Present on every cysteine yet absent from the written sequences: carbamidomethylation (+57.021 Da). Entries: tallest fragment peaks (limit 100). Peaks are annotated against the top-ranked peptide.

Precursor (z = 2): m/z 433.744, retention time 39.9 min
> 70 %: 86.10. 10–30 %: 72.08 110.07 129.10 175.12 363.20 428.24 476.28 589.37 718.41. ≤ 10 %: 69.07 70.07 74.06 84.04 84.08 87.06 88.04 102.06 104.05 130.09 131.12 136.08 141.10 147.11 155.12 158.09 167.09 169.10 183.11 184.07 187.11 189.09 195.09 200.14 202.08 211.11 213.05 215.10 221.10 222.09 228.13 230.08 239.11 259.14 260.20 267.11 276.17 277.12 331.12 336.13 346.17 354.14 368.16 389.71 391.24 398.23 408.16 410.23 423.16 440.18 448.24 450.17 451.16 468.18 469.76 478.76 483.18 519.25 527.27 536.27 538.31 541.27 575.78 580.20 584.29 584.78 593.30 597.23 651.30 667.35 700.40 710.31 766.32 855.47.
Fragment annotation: 84.04 is imm. E-H2O | 84.08 is imm. K-NH3 | 86.10 is imm. L/I | 102.06 is imm. E | 104.05 is imm. M | 129.10 is y(1)-H2O | 130.09 is y(1)-NH3 | 147.11 is y(1) | 183.11 is b(2)-NH3 | 200.14 is b(2) | 260.20 is y(2) | 389.71 is y(6)-NH3²⁺ | 391.24 is y(3) | 398.23 is y(6)²⁺ | 408.16 is internal EFM | 538.31 is y(4) | 667.35 is y(5)
Possible sequences:
- AKEFMLK | 99%
Molecular formula: C40H67N9O10S
Monoisotopic mass: 865.4732 Da
Protein match: Peptidase, M16 family (PBR_1208, D8DZ96)
Residues the ladder does not order: none
Probably mixed in: INDTHEILSTR [z=3] - 175.12 is y(1) | 228.13 is b(2) | 276.17 is y(2) | 363.20 is y(3) | 476.28 is y(4) | 589.37 is y(5) | 710.31 is b(6) | 718.41 is y(6) | 855.47 is y(7)

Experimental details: The material is from Segatella baroniae B14. Recorded for this sample: strain: B14; material: cells; medium: M2-B. The enzyme used for digestion was trypsin. Spectra were recorded on Q Exactive HF using HCD fragmentation.